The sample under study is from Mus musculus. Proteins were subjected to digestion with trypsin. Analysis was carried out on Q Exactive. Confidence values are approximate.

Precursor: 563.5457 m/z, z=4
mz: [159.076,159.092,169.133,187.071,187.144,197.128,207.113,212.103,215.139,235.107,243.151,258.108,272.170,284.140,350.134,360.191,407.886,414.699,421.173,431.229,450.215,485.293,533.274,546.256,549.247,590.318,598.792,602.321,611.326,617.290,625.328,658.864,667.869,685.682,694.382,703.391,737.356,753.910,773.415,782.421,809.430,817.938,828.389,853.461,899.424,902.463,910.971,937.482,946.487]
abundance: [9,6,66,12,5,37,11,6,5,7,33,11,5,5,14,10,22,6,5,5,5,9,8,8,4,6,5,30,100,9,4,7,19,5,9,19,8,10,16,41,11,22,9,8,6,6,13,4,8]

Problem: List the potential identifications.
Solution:
1. PVYADAAGTALPAARPEDGRPR, probability 0.99

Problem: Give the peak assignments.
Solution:
159.08 → internal GT
169.13 → a2
187.07 → internal AD
197.13 → b2
207.11 → internal YA-CO
235.11 → internal YA
243.15 → y4++
258.11 → internal ADA
272.17 → y2
350.13 → internal YAD
360.19 → b3
407.89 → y11+++
421.17 → internal YADA
431.23 → b4
485.29 → y4
546.26 → b5
602.32 → y11-H2O++
611.33 → y11++
617.29 → b6
658.86 → y12-H2O++
667.87 → y12++
685.68 → y20+++
694.38 → y13-H2O++
703.39 → y13++
753.91 → y14++
773.42 → y15-H2O++
782.42 → y15++
809.43 → y16-NH3++
817.94 → y16++
828.39 → b9-H2O
853.46 → y17++
899.42 → b10-H2O
902.46 → y18-NH3++
910.97 → y18++
937.48 → y19-H2O++
946.49 → y19++

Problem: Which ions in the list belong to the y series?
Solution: y2, y4, y11, y12, y13, y14, y15, y16, y17, y18, y19 and y20.